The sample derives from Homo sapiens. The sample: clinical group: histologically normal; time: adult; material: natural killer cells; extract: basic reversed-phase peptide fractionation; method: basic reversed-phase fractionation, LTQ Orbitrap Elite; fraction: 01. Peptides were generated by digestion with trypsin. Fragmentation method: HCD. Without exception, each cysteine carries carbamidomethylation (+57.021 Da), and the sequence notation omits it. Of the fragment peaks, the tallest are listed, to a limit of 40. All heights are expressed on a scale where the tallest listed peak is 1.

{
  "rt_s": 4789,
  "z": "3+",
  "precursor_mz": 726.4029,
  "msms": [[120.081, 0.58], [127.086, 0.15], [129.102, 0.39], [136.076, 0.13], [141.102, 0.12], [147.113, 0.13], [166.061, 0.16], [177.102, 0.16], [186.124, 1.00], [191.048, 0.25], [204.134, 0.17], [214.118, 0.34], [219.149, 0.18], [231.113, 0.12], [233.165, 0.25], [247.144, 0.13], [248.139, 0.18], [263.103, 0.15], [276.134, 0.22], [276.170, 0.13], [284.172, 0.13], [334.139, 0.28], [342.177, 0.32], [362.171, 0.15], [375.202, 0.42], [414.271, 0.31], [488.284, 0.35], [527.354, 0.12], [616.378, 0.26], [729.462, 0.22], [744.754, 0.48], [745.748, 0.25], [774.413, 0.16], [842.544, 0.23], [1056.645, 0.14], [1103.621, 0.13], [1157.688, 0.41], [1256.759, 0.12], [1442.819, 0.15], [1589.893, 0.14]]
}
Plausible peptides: {"NVQFVFDAVTDVIIKNNLK": "99%"}
Elemental formula: C100H161N25O29
Mass error: -1.1 ppm
Intensity explained: 67%
Residues whose order the peaks leave open: N1-V2, F4-V5, D7-A8, D11-V12, N16-L18
Peak assignments:
- a(2), 186.124
- F immonium, 120.081
- int. VQF, 375.202
- y(10), 1157.688
- y(1)-H2O, 129.102
- y(4), 488.284
- b(2), 214.118
- b(3), 342.177
- int. FDA, 334.139
- y(5), 616.378
- y(7), 842.544
- y(6), 729.462
- int. QF, 276.134
- int. QF-CO, 248.139
- int. FV-CO, 219.149
- int. FD, 263.103
- int. VFD, 362.171
- y(13), 1442.819
- y(14), 1589.893
- y(9), 1056.645
- y(1), 147.113
- int. FV, 247.144
- y(11), 1256.759